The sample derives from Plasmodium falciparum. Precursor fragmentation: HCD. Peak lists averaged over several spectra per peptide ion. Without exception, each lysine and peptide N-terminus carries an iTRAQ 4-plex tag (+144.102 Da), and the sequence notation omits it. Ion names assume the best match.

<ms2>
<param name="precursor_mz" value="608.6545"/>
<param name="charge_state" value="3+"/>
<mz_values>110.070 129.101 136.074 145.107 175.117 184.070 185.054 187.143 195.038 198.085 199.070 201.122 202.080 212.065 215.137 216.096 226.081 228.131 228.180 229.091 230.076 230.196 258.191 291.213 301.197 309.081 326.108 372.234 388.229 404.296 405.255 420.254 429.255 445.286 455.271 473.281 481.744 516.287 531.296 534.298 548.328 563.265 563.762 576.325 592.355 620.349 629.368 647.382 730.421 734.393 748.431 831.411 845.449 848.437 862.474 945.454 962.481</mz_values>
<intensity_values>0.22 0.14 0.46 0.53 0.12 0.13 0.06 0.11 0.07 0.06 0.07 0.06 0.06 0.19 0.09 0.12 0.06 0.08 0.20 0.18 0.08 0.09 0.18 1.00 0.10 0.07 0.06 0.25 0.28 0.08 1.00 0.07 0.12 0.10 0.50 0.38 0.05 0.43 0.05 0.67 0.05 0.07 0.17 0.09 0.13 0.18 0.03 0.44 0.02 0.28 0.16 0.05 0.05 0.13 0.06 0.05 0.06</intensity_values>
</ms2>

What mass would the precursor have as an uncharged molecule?
1822.942 Da. Working: subtract the proton mass 1.00728 from the m/z, then multiply by 3.

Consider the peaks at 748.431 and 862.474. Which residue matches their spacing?
The gap comes to 114.043. The residue that fits is asparagine (N), residue mass 114.043.

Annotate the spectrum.
- y1+ +K, 291.213
- y2+ +N, 405.255
- y3+ +E, 534.298
- y4+ +L, 647.382
- y5+ +T, 748.431
- y6+ +N, 862.474
- b1+ +L, 258.191
- b2+ +N, 372.234
- b3+ +T, 473.281
- b4+ +F, 620.349
- b5+ +N, 734.393
- b6+ +N, 848.437
- b7+ +N, 962.481
- y2-NH3+, 388.229
- y3-H2O+, 516.287
- y4-H2O+, 629.368
- y5-H2O+, 730.421
- y6-NH3+, 845.449
- b3-H2O+, 455.271
- b6-NH3+, 831.411
- b7-NH3+, 945.454
- a1+, 230.196
- a3+, 445.286
- a4+, 592.355
- int. TL-CO, 187.143
- int. NT-H2O, 198.085
- int. TL, 215.137
- int. NT, 216.096
- int. NN, 229.091
- intact tag, 145.107

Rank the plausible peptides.
LNTFNNNNTLENK (99%)

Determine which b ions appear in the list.
b1, b2, b3, b4, b5, b6 and b7.